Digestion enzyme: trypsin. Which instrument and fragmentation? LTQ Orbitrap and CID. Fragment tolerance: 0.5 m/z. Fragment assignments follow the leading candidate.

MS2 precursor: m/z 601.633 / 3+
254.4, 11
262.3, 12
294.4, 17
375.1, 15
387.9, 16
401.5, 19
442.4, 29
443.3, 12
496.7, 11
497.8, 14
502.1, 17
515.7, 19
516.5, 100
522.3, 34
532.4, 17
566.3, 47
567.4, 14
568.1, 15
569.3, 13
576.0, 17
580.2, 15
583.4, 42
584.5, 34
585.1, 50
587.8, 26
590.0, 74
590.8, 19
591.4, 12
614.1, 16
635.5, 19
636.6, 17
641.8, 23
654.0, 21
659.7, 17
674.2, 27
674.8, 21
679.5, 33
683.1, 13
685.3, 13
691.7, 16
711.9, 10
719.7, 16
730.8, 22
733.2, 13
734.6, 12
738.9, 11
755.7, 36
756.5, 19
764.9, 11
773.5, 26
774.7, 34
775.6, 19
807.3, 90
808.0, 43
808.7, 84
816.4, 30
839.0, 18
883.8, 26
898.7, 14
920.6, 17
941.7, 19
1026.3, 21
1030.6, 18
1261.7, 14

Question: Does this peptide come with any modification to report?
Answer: Yes, the peptide is modified: oxidation on M11.

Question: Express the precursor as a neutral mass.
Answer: The m/z less the proton mass (1.00728), all multiplied by 3, is 1801.877 Da.

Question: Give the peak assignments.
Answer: 294.4 y2 +FK | 522.3 y4 +DI | 635.5 y5 +I | 883.8 y7 +TM(ox) | 442.4 y7++ | 1030.6 y8 +F | 679.5 y11++ +LDV | 816.4 y14++ +GDT | 773.5 b8 | 920.6 b9 +F | 585.1 b11++ +TM(ox) | 641.8 b12++ +I | 755.7 b14++ +DI | 576.0 b11-H2O++

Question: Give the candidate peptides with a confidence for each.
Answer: TAGDTLDVFTM(ox)IDIFK (0.99)